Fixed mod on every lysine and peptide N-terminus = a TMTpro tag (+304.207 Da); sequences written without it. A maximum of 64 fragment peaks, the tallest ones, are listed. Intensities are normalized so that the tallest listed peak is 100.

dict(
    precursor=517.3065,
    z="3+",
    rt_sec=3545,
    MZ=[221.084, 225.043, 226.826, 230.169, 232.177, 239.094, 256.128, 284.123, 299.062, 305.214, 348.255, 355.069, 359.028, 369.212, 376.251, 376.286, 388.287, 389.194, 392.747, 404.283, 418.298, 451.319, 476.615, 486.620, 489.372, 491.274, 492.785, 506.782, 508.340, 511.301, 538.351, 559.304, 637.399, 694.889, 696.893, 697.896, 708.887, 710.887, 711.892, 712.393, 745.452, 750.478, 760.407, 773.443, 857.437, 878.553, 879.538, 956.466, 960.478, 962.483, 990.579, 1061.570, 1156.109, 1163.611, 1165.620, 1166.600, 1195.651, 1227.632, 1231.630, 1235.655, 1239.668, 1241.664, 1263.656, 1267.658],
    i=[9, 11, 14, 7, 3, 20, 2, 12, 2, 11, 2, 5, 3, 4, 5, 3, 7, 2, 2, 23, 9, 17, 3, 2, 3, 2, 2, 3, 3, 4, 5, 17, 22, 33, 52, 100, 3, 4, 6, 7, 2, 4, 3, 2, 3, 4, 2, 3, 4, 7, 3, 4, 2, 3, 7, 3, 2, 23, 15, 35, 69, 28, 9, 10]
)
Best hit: AISTIAESK + a sodium ion in place of a proton (+21.982 Da) (site open) - 40%
Peak labels: y1+ = 451.319, tag ion = 305.214, y2+ = 538.351, b1+ = 376.251, parent-H2O+++ = 511.301, y7+ = 1061.570, y4+ = 760.407, a1+ = 348.255

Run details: Proteolytic enzyme: trypsin. The mass spectrometer used for acquisition was Orbitrap Fusion Lumos.